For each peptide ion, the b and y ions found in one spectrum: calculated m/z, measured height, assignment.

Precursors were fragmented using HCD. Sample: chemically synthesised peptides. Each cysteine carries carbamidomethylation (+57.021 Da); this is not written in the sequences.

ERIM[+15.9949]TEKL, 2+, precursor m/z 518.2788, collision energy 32
776.36 | 100 b6; 260.20 | 35 y2; 647.32 | 25 b5; 546.27 | 22 b4; 132.10 | 11 y1; 904.46 | 11 b7; 286.15 | 9 b2; 452.73 | 7 b7^2; 399.24 | 5 b3; 453.76 | 5 y7^2
324.16 | 3 b5^2; 389.24 | 3 y3; 490.29 | 3 y4; 273.64 | 2 b4^2; 637.32 | 2 y5; 750.41 | 2 y6

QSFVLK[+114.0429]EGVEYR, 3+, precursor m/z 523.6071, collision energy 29
623.31 | 100 y5; 752.36 | 82 y6; 467.22 | 44 y3; 497.75 | 39 y7^2; 338.18 | 34 y2; 554.29 | 32 y8^2; 566.29 | 19 y4; 994.50 | 13 y7; 575.32 | 10 b5; 175.12 | 9 y1
462.23 | 8 b4; 216.10 | 7 b2; 363.17 | 7 b3; 603.83 | 7 y9^2; 1107.58 | 6 y8; 677.36 | 4 y10^2; 283.65 | 2 y4^2; 720.88 | 2 y11^2

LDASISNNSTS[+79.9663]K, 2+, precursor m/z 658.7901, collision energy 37
229.12 | 100 b2; 147.11 | 29 y1; 817.31 | 23 y7; 300.16 | 17 b3; 387.19 | 10 b4; 902.42 | 6 b9; 314.11 | 5 y2; 502.19 | 4 y4; 730.28 | 4 y6; 1017.42 | 4 y9

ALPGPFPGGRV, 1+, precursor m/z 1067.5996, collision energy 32
883.48 | 100 y9; 485.28 | 52 y5; 950.52 | 37 b10; 729.40 | 22 y7; 583.32 | 15 b6; 786.43 | 11 y8; 996.56 | 11 y10; 274.19 | 7 y2; 632.35 | 7 y6; 185.13 | 4 b2
331.21 | 4 y3

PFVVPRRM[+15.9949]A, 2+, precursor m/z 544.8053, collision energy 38
245.13 | 100 b2; 344.20 | 54 b3; 426.76 | 15 b7^2; 443.27 | 10 b4; 500.28 | 9 b8^2; 373.21 | 3 y6^2; 646.35 | 3 y5; 422.74 | 2 y7^2; 496.28 | 2 y8^2; 696.42 | 2 b6
745.41 | 2 y6; 844.48 | 2 y7; 323.68 | 1 y5^2; 393.19 | 1 y3; 991.55 | 1 y8

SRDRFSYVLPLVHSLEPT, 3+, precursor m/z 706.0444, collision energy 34
717.40 | 100 b12^2; 667.86 | 70 b11^2; 217.12 | 65 y2; 950.51 | 28 b16^2; 562.80 | 25 b9^2; 611.32 | 20 b10^2; 785.93 | 15 b13^2; 829.44 | 14 b14^2; 120.07 | 12 y1; 885.99 | 9 b15^2
506.25 | 7 b8^2; 456.72 | 5 b7^2; 359.17 | 4 b3; 1124.58 | 4 b9; 258.14 | 2 b4^2

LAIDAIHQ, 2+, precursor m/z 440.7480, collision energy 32
284.14 | 100 y2; 583.28 | 43 y5; 185.13 | 36 b2; 696.37 | 34 y6; 767.40 | 21 y7; 468.26 | 16 y4; 147.08 | 12 y1; 397.22 | 11 y3; 484.28 | 4 b5; 413.24 | 2 b4

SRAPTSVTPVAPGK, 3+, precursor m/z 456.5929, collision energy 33
301.19 | 100 y3; 568.35 | 54 y6; 600.31 | 50 b6; 284.68 | 41 y6^2; 699.38 | 36 b7; 372.22 | 35 y4; 147.11 | 22 y1; 204.13 | 19 y2; 400.72 | 17 b8^2; 669.39 | 14 y7
471.29 | 11 y5; 800.43 | 11 b8; 513.28 | 10 b5; 315.18 | 8 b3; 335.20 | 6 y7^2; 158.09 | 3 b3^2; 244.14 | 3 b2; 350.19 | 3 b7^2; 300.66 | 1 b6^2; 527.30 | 1 y11^2

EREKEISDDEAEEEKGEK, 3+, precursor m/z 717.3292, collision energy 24
551.75 | 100 b9^2; 616.28 | 91 b10^2; 494.24 | 88 b8^2; 651.79 | 86 b11^2; 716.32 | 80 b12^2; 848.40 | 69 y7; 919.44 | 68 y8; 845.36 | 57 b14^2; 1002.44 | 55 b17^2; 333.18 | 54 y3
719.36 | 52 y6; 460.22 | 48 y8^2; 524.74 | 48 y9^2; 582.26 | 45 y10^2; 909.41 | 45 b15^2; 461.27 | 43 y4; 683.29 | 37 y12^2; 590.31 | 34 y5; 147.11 | 32 y1; 780.84 | 31 b13^2
393.21 | 29 b6^2; 1048.48 | 28 y9; 1102.50 | 26 b9; 1163.51 | 26 y10; 785.42 | 23 b6; 436.73 | 22 b7^2; 672.33 | 22 b5; 739.83 | 22 y13^2; 987.47 | 15 b8; 286.15 | 11 b2
639.77 | 11 y11^2

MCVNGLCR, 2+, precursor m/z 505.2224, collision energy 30
718.37 | 100 y6; 619.30 | 76 y5; 292.08 | 50 b2; 878.40 | 40 y7; 505.26 | 36 y4; 175.12 | 21 y1; 439.70 | 8 y7^2; 335.15 | 6 y2; 391.15 | 4 b3; 448.23 | 4 y3